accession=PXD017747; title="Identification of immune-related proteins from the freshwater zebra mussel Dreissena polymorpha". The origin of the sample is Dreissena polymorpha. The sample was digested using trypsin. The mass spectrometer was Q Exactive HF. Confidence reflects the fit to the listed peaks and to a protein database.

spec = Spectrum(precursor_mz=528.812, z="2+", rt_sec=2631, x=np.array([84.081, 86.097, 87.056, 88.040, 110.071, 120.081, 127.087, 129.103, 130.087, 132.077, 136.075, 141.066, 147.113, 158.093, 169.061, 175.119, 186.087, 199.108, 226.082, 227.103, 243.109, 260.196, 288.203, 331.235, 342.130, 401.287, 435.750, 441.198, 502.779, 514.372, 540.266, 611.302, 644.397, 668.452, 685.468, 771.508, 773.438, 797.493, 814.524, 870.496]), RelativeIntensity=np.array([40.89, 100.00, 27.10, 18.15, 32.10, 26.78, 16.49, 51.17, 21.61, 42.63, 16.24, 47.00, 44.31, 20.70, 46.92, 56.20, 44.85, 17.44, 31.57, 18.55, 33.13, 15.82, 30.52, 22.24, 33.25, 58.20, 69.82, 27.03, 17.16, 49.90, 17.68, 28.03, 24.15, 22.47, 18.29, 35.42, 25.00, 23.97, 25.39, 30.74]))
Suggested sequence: NQEK[+43.0058]ILLR
Confidence in the match: good, 90%
Formula: C45H81N15O14 | Calculated mass: 1055.6087 Da | Explained intensity: 36% | Backbone bonds with an ion: 6 of 7 | From protein: Fibrinogen C-terminal domain-containing protein (DPMN_177875, A0A9D4IJD2) | Location: 101-108 | Observed mass: 1055.609 Da | Order not shown by the fragments: N1-Q2
Fragment ions:
86.097: Imm-L/I
87.056: a1
158.093: y1-NH3
175.119: y1
226.082: b2-NH3
243.109: b2
288.203: y2
401.287: y3
514.372: y4
668.452: y5-NH3
685.468: y5
797.493: y6-NH3